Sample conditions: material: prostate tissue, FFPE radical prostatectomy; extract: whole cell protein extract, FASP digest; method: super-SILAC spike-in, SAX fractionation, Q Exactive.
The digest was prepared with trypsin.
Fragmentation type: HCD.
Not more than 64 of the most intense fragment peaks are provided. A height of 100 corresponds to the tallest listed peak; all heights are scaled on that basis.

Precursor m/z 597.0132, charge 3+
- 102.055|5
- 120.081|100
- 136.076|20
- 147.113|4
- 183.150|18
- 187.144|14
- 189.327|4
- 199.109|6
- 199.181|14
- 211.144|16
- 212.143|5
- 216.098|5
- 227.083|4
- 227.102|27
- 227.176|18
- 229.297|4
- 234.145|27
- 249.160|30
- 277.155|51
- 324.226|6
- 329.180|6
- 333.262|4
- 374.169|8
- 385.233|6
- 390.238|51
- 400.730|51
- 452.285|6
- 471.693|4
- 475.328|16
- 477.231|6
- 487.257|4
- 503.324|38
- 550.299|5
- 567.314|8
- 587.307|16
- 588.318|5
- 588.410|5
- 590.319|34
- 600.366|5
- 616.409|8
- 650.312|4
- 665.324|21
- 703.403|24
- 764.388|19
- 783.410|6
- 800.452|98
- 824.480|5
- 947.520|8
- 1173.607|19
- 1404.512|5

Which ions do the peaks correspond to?
y1 +K: 147.113
y2 +S: 234.145
y4 +QD: 477.231
y5 +L: 590.319
y6 +L: 703.403
y7 +P: 800.452
y7(2+): 400.730
y8 +F: 947.520
y10 +PE: 1173.607
y10(2+): 587.307
b2 +IY: 277.155
b3 +L: 390.238
b4 +I: 503.324
b5 +L: 616.409
a2: 249.160
a4: 475.328
a5: 588.410
internal LP-CO: 183.150
internal PE-CO: 199.109
internal LI-CO: 199.181
internal LP: 211.144
internal PE: 227.102
internal LI: 227.176
internal ILP: 324.226
internal PEF: 374.169
internal PLLQ: 452.285
internal LPEF: 487.257
internal PLLQD: 567.314
E immonium: 102.055
F immonium: 120.081
Y immonium: 136.076

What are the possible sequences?
IYLILPEFPLLQDSK
Probability: 99%

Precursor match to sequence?
m/z calculated: 597.0097. Resulting error: +5.8 ppm.

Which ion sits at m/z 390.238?
The ion observed at m/z 390.238 is b3. It represents the first 3 residues (IYL), charge 1+.

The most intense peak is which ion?
The identity of the m/z 120.081 peak is F immonium: the immonium ion of phenylalanine.

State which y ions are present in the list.
y1, y2, y4, y5, y6, y7, y8 and y10.